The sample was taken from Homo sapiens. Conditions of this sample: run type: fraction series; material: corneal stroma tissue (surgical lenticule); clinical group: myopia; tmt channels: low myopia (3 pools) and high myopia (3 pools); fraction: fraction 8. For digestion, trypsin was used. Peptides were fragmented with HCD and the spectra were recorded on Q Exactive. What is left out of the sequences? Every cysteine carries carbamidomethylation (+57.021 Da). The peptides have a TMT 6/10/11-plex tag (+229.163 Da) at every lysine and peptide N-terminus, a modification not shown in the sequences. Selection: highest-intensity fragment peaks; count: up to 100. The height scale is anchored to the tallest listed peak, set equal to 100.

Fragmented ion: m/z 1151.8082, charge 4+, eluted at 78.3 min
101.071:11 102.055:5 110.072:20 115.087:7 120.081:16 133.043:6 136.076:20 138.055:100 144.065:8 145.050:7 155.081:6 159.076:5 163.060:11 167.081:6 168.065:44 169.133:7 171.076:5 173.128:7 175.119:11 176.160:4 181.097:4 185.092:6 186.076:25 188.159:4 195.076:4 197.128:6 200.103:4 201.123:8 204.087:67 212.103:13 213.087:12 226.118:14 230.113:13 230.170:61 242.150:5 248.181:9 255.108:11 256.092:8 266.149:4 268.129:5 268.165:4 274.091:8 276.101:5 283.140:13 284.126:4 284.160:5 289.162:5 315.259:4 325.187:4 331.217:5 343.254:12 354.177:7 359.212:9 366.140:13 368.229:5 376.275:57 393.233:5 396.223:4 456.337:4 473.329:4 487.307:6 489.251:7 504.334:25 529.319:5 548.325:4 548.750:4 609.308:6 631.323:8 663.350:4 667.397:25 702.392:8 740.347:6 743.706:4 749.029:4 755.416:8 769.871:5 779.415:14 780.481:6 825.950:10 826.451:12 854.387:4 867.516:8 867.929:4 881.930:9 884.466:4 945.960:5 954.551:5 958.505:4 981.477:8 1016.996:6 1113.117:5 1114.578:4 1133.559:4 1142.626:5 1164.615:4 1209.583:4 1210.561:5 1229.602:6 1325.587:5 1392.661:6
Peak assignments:
- 101.071: imm. Q
- 102.055: imm. E
- 133.043: imm. C(cam)
- 136.076: imm. Y
- 230.170: tag ion
- 376.275: y1
- 393.233: b1
- 487.307: y2-NH3
- 504.334: y2
- 609.308: b3
- 667.397: y3
- 740.347: b4
- 780.481: y4
- 854.387: b5
- 867.516: y5
- 881.930: y13^2+
- 954.551: y6
- 1114.578: y7
- 1209.583: b8
- 1229.602: y8
- 1392.661: y9
Candidate: YSEMNNQIDIM(ox)QLQAAQTVTQTSADAIYDCSSLYQK selected as M+1
Assignment confidence: 75%
Other contenders: YSEMNN(deam)QIDIM(ox)QLQAAQTVTQTSADAIYDCSSLYQK, probability 10%; something else, probability 15%
The 1 Da shift has two readings: isotope or deamidation.
Organism: Homo sapiens; Observed mass: 4603.204 Da (M+1 peak)